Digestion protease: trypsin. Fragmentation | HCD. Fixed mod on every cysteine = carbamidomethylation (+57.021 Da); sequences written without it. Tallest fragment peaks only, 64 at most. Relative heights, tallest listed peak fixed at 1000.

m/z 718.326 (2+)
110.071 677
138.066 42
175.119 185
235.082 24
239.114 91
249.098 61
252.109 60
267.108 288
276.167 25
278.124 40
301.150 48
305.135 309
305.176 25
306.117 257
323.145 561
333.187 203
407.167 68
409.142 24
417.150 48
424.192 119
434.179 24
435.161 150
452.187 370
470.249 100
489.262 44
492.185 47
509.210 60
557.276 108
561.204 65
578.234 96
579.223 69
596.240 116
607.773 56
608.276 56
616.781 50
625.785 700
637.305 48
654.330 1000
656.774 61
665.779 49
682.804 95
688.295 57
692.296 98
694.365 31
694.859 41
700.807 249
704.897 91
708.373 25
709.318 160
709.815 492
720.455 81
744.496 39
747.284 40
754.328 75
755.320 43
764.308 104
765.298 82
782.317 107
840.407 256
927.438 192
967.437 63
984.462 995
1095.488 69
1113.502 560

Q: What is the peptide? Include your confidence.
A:
1. ANHEGSWPSHGTR [firm, 99%]

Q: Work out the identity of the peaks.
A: 654.33 y6, 984.46 y9, 625.79 y11++, 110.07 immonium H, 323.15 b3, 1113.50 y10, 709.82 precursor-NH3++, 452.19 b4, 305.14 b3-H2O, 267.11 int. HE, 306.12 b3-NH3, 840.41 y7, 333.19 y3, 927.44 y8, 175.12 y1, 709.32 precursor-H2O++, 435.16 b4-NH3, 424.19 a4, 596.24 b6, 557.28 y5, 782.32 b7, 764.31 b7-H2O, 470.25 y4, 578.23 b6-H2O, 682.80 y12++, 239.11 int. HE-CO, 765.30 b7-NH3, 754.33 a7, 1095.49 y10-H2O, 967.44 y9-NH3, 249.10 int. HE-H2O, 509.21 b5, 252.11 int. NH, 616.78 y11-H2O++, 637.31 y6-NH3, 492.19 b5-NH3, 276.17 y2, 434.18 b4-H2O

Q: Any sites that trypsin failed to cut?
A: No missed cleavages.

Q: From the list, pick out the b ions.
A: b3, b4, b5, b6 and b7.

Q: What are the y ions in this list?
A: y1, y2, y3, y4, y5, y6, y7, y8, y9, y10, y11 and y12.

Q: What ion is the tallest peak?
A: m/z 654.330 = y6; the last 6 residues (PSHGTR), charge 1+.